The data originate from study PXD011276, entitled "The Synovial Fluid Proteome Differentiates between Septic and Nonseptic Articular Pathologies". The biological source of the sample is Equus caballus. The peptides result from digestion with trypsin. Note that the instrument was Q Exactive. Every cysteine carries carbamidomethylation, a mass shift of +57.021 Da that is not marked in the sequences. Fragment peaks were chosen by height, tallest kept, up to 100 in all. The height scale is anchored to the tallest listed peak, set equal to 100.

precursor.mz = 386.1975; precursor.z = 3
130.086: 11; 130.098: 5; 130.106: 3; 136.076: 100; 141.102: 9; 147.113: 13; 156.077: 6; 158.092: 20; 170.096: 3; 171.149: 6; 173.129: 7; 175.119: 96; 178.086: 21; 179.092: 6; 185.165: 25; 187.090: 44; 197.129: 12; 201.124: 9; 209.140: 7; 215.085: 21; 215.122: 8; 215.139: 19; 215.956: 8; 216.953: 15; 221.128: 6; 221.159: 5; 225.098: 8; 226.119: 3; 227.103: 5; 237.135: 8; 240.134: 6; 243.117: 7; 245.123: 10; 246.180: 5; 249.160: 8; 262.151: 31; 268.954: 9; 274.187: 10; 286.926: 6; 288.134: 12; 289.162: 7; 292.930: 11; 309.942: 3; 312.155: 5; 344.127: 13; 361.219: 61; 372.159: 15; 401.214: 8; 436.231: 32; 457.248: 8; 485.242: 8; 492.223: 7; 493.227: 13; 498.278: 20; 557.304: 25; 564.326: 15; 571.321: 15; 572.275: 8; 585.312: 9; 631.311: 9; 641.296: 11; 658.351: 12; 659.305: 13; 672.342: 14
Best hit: M(+15.99)LE(-18.01)LSSHVSR (0.80)
Observed mass: 1155.571 Da
Peak identities: y1 (175.119), y3 (361.219), y2 (262.151), y1-NH3 (158.092), y4 (498.278), b3 (372.159), y6 (672.342), b6 (659.305), b2-CH4SO (197.129), b6-H2O (641.296), y2-NH3 (245.123), a6 (631.311), y5 (585.312), b5 (572.275), a4 (457.248), b4 (485.242), b2-H2O (243.117), internal E(-18.01)LS (312.155)